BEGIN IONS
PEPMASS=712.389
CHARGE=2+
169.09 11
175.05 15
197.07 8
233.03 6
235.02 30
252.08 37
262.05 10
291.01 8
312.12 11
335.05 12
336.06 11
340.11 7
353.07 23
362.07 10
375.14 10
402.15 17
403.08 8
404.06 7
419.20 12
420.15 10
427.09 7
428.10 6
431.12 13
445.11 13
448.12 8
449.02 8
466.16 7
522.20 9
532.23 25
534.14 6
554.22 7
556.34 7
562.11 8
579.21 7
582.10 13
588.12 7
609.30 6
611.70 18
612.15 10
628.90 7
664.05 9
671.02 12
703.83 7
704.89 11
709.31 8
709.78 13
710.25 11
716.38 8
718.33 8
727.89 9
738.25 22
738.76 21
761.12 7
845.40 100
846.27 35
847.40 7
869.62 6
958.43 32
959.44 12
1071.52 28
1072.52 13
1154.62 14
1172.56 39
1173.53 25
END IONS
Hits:
1) NHTLLPSELPFR [secure, 99%]
Chemical formula: C65H102N18O18
Bonds covered: 7 of 11
Measured neutral mass: 1422.763 Da
Order not shown by the fragments: N1-H2, P6-E8, P10-F11
Fragment matches:
  175.05 y(1)
  235.02 b(2)-NH3
  252.08 b(2)
  335.05 b(3)-H2O
  353.07 b(3)
  402.15 y(3)-NH3
  419.20 y(3)
  448.12 b(4)-H2O
  466.16 b(4)
  532.23 y(4)
  562.11 b(5)-NH3
  579.21 b(5)
  845.40 y(7)
  846.27 y(7)+i
  958.43 y(8)
  959.44 y(8)+i
  1071.52 y(9)
  1072.52 y(9)+i
  1154.62 y(10)-H2O
  1172.56 y(10)
  1173.53 y(10)+i

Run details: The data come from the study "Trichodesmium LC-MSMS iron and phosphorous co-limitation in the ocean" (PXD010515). Species sampled: Trichodesmium erythraeum IMS101. Sample conditions: strain: IMS101. Cleaved with trypsin. Spectrometer: Orbitrap Fusion. Expect fragment mass errors of up to 0.5 m/z.